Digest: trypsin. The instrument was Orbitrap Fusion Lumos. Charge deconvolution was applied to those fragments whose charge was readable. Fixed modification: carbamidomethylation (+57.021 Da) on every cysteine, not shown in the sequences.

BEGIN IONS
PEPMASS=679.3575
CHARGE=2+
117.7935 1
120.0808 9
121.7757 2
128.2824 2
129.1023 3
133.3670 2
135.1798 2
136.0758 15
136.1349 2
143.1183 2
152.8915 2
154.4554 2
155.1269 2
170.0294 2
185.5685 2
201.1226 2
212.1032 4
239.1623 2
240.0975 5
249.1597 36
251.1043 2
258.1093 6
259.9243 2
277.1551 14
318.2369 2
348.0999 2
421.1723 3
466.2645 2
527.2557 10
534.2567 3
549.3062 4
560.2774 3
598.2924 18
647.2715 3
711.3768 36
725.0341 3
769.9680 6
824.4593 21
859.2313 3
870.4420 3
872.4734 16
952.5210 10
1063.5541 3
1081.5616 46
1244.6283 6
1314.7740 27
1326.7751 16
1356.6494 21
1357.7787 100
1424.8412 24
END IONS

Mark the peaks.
{"155.13": "y1+", "527.26": "y4+", "598.29": "y5+", "711.38": "y6+", "824.46": "y7+", "952.52": "y8+", "1081.56": "y9+", "1244.63": "y10+", "277.16": "b2+", "534.26": "b4+", "1063.55": "y9-H2O+", "249.16": "a2+", "240.10": "int EQ-H2O", "258.11": "int EQ", "421.17": "int YEQ", "136.08": "imm. Y"}

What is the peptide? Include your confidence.
LYEQILAENEK[+8.0142] - very strong

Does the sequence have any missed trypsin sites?
Zero missed sites.